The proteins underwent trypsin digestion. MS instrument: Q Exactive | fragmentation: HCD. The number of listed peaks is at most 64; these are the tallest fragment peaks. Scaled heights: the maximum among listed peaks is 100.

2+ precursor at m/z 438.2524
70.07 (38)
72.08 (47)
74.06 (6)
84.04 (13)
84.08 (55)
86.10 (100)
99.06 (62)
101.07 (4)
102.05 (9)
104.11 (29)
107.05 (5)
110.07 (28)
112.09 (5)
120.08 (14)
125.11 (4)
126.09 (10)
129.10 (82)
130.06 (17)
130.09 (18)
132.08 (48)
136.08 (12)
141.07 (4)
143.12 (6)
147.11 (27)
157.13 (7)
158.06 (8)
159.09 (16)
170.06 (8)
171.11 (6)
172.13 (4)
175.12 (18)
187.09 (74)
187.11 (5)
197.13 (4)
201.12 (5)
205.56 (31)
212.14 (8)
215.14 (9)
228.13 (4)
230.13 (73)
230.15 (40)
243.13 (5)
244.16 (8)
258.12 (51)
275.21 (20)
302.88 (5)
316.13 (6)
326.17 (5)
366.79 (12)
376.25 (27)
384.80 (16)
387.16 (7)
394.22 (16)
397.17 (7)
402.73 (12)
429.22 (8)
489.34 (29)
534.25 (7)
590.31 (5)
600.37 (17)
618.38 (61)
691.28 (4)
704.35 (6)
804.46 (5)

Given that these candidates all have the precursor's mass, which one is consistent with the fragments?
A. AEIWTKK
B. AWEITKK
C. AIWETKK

AWEITKK, choice B. Per candidate, the matched b and y ions number 5 for A, 9 for B and 5 for C.

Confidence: 0.99
Explained peaks: [(74.06, "T immonium"), (84.04, "E-H2O immonium"), (84.08, "K-NH3 immonium"), (86.10, "L/I immonium"), (102.05, "E immonium"), (129.10, "y1-H2O+"), (130.09, "y1-NH3+"), (147.11, "y1+"), (159.09, "W immonium"), (230.13, "a2+"), (258.12, "b2+"), (275.21, "y2+"), (376.25, "y3+"), (387.16, "b3+"), (394.22, "y6-NH3++"), (402.73, "y6++"), (489.34, "y4+"), (600.37, "y5-H2O+"), (618.38, "y5+"), (804.46, "y6+")]